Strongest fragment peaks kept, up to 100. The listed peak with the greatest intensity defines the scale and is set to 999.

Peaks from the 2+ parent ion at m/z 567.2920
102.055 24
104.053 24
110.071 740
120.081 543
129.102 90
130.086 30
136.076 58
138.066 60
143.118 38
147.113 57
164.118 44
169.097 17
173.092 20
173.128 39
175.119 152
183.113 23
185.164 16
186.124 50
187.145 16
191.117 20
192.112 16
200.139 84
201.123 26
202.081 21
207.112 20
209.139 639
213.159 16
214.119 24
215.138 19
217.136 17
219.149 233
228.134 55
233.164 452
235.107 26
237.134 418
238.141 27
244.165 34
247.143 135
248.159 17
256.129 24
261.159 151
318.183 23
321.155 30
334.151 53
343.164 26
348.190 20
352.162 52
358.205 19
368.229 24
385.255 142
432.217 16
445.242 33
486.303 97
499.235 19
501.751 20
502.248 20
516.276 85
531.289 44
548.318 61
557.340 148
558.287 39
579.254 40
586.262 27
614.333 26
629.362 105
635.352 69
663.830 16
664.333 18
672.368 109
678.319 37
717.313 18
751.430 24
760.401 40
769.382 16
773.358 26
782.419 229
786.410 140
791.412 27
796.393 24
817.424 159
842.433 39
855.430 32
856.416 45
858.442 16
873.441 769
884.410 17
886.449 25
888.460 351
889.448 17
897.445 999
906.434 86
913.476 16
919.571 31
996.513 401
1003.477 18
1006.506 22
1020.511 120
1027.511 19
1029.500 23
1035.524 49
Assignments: 175.119 y1, 548.318 y4, 635.352 y5, 318.183 y5^2, 782.419 y6, 897.445 y7, 996.513 y8, 237.134 b2, 352.162 b3, 586.262 b5, 796.393 b7, 321.155 y2-NH3, 531.289 y4-NH3, 334.151 b3-H2O, 209.139 a2, 558.287 prec-H2O^2, 207.112 int(FS-CO), 235.107 int(FS), 445.242 int(FSPL), 110.071 imm(H), 120.081 imm(F), 136.076 imm(Y)
Possible identities:
  HVDFSPLYR (secure)
PTMs: none
Calculated monoisotopic mass: 1132.5665 Da
Share of listed intensity explained: 48%
Observed mass: 1132.569 Da
Looks chimeric with: LFSNDATPIR, charge 2, m/z 567.30; its peaks: 261.159 b2, 348.190 b3, 385.255 y3, 486.303 y4, 557.340 y5, 672.368 y6, 786.410 y7, 873.441 y8, 1020.511 y9

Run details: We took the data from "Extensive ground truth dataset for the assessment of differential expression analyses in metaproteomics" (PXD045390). The sample was digested using trypsin. The spectra come from Orbitrap Exploris 480, and fragmentation was by HCD.